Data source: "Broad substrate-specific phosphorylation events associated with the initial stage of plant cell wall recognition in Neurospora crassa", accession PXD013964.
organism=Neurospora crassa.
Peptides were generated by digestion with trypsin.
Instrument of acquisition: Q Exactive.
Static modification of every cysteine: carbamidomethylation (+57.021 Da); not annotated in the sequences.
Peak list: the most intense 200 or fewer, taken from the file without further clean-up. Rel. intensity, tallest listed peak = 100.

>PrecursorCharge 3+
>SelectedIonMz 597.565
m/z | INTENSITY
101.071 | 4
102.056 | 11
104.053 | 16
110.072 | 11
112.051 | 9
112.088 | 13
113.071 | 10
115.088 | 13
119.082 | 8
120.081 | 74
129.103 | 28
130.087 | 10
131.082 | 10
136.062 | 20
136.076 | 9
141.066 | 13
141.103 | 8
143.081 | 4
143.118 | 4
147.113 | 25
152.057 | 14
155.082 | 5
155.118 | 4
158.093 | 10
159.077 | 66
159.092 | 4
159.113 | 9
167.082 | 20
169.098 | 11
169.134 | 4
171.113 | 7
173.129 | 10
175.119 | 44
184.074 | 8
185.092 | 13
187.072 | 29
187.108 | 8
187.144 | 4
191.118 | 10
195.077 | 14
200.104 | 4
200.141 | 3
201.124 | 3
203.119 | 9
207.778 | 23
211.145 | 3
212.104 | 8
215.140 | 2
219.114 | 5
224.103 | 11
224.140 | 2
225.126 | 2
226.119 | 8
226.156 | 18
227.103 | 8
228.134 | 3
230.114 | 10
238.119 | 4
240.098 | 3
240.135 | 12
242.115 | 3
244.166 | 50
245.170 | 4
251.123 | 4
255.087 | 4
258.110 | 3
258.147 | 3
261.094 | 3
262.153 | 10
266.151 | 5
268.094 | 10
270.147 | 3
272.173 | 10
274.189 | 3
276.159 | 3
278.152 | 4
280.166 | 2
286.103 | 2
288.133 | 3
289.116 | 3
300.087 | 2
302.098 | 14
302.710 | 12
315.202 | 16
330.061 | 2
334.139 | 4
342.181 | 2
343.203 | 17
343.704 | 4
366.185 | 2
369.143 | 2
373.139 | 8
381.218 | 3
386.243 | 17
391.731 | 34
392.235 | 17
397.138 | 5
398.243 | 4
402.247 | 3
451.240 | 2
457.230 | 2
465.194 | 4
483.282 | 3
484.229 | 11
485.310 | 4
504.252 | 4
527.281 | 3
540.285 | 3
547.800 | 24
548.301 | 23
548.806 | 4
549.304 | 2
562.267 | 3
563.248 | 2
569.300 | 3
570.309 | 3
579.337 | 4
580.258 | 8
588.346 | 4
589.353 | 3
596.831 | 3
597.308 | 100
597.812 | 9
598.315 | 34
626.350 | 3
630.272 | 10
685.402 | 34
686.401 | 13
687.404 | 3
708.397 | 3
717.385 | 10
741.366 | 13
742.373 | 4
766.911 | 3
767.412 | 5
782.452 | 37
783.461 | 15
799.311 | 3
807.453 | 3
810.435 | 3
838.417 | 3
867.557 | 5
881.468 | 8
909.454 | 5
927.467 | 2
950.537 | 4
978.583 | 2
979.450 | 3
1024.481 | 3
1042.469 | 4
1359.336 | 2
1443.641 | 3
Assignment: DADAFMES[Phospho]DDEVAAPK
Estimated probability: 99%
Calculated monoisotopic mass: 1789.6754 Da | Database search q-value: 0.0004 | From protein: Eukaryotic translation initiation factor 3 subunit C (nip-1, Q7SBD4) | Species: Neurospora crassa | Precursor neutral mass: 1789.673 Da
What each peak is: 102.056 [imm. E], 104.053 [imm. M], 120.081 [imm. F], 129.103 [y1-H2O], 130.087 [y1-NH3], 147.113 [y1], 159.077 [a2], 187.072 [b2], 226.156 [y2-H2O], 240.135 [AAP internal], 244.166 [y2], 245.170 [y2 isotope], 258.110 [ADA internal], 302.098 [b3], 315.202 [y3], 334.139 [DAF internal], 373.139 [b4], 386.243 [y4], 485.310 [y5], 1042.469 [y10-H3PO4]